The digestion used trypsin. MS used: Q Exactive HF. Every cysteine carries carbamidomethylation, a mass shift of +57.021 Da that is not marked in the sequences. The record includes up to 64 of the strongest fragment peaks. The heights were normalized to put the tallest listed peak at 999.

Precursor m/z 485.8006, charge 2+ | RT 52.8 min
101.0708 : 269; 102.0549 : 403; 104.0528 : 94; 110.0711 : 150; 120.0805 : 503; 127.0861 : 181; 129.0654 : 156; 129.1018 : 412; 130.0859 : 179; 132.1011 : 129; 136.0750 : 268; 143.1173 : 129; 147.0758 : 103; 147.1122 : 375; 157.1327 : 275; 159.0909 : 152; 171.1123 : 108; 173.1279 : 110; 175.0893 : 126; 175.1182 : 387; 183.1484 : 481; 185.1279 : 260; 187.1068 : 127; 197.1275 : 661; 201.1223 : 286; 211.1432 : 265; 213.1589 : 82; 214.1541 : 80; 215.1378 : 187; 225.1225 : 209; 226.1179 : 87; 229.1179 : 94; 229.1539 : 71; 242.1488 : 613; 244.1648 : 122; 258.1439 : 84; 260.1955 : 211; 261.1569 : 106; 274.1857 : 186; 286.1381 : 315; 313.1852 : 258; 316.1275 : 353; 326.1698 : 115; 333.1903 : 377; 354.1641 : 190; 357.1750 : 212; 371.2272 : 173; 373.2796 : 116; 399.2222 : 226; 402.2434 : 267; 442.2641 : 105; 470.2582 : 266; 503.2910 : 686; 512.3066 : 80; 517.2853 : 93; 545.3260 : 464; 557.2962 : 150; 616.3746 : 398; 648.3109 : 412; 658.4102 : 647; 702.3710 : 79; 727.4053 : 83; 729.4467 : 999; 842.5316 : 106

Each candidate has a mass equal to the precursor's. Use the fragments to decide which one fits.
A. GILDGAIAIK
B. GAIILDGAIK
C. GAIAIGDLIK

Which one? C, GAIAIGDLIK.

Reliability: 99%
Labelled peaks:
101.0708  a2
129.0654  b2
129.1018  y1-H2O
130.0859  y1-NH3
147.1122  y1
214.1541  a3
242.1488  b3
260.1955  y2
286.1381  internal IGD
313.1852  b4
357.1750  internal AIGD
373.2796  y3
399.2222  internal IGDL
545.3260  y5
658.4102  y6
729.4467  y7
842.5316  y8